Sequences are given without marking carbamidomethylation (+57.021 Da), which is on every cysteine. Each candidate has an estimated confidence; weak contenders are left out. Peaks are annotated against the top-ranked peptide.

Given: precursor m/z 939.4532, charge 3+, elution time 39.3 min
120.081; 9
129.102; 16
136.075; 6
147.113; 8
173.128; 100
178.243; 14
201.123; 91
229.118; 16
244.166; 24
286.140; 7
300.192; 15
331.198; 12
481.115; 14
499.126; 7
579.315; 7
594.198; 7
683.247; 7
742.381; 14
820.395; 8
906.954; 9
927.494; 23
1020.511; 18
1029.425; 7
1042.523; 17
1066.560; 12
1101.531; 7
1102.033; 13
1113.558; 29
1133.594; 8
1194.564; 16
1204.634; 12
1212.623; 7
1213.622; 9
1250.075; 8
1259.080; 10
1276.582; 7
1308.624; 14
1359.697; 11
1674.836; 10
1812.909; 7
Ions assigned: F immonium = 120.081 | y1-18 = 129.102 | Y immonium = 136.075 | y1 = 147.113 | a2 = 173.128 | b2 = 201.123 | int(VE) = 229.118 | y2 = 244.166 | int(VEG) = 286.140 | b3 = 300.192 | y3 = 331.198 | y5 = 579.315 | y6 = 742.381 | y8 = 927.494 | y9 = 1042.523 | y20(2+) = 1101.531 | y20(2+) isotope = 1102.033 | y10 = 1113.558 | y22(2+) = 1194.564 | y11 = 1212.623 | y11 isotope = 1213.622 | y23-18(2+) = 1250.075 | y23(2+) = 1259.080 | y24(2+) = 1308.624 | y12 = 1359.697 | y15 = 1674.836
Ranked matches: {"TVVEGEGGM[Dioxidation]IHSDIFVADGKYTFSPK": "85%"}
PTMs: dioxidation on M9; Mass error: +0.1 ppm; Bonds covered: 15 of 25; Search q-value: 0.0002; Neutral mass: 2815.338 Da; Residues the ladder does not order: T1-V2, G5-E6, G7-H11, S12-I14, G19-K20, T22-F23

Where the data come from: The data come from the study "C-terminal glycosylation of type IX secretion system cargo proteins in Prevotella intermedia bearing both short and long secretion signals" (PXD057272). Taxonomy: Prevotella intermedia ATCC 25611 = DSM 20706. Recorded for this sample: strain: ATCC 25611; medium: brain-heart infusion and tryptic soy broth with hemin, vitamin K and cysteine; time: 24 h growth. Proteolysis was carried out with trypsin. The experiment used Orbitrap Fusion Lumos as its mass spectrometer.